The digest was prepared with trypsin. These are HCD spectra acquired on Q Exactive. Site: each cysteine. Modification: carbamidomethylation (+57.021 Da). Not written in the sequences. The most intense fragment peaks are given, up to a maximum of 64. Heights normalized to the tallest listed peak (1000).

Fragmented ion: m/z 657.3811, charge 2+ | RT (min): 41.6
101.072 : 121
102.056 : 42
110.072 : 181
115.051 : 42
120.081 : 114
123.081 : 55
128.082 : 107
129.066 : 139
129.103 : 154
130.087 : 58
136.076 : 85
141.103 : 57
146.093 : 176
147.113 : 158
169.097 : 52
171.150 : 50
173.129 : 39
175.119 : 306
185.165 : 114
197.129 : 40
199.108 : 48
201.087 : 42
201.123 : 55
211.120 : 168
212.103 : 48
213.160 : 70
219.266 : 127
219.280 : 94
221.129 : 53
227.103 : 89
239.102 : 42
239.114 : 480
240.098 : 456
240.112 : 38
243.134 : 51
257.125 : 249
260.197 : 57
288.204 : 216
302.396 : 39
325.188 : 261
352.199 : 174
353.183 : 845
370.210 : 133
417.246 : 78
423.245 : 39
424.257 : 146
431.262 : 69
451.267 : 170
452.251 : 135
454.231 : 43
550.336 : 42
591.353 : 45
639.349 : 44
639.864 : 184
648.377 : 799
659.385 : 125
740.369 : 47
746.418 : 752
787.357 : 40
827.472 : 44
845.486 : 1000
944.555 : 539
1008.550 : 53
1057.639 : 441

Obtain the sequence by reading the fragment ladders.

Taking the precursor at m/z 657.3811 with its charge of 2+, we get a neutral mass of 1312.748 Da.

y ions read from the C-terminal end; the starting point is water plus a proton (19.018):
y1 175.119: +156.101 = R
y2 288.204: +113.085 = L/I
y3 417.246: +129.042 = E
y? 659.385: +242.139 = a gap, perhaps E + L/I, or K + N
y? 746.418: +87.033 = S
y? 845.486: +99.068 = V
y? 944.555: +99.069 = V
y? 1057.639: +113.084 = L/I
MH+ minus the last y ion: 256.12 = maybe Q + Q

b ladder from the N-terminus, baseline proton = 1.007:
b2 257.125: +256.118 = maybe Q + Q
b3 370.210: +113.085 = L/I

Putting the steps together: <256.118>LVVS<242.139>ELR. This is not a full sequence. L stands for leucine or isoleucine, which have the same mass.

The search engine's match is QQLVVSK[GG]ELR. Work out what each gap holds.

256.118 = QQ (calculated 256.117)
242.139 = K[GG] (calculated 242.138)
Whole peptide: calculated 1312.746 Da, measured 1312.748.

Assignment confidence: confident
Peak identities: a1 101.072, Imm-E 102.056, y1 175.119, LV-CO internal 185.165, LV internal 213.160, b2-H2O 239.114, b2-NH3 240.098, EL internal 243.134, b2 257.125, y2 288.204, b3-H2O 352.199, b3-NH3 353.183, b3 370.210, y3 417.246, y6 2+ 423.245, b4-H2O 451.267, b4-NH3 452.251, b5-H2O 550.336, prec-H2O 2+ 648.377, y4 659.385, y5 746.418, y6-H2O 827.472, y6 845.486, y7 944.555, b8-H2O 1008.550, y8 1057.639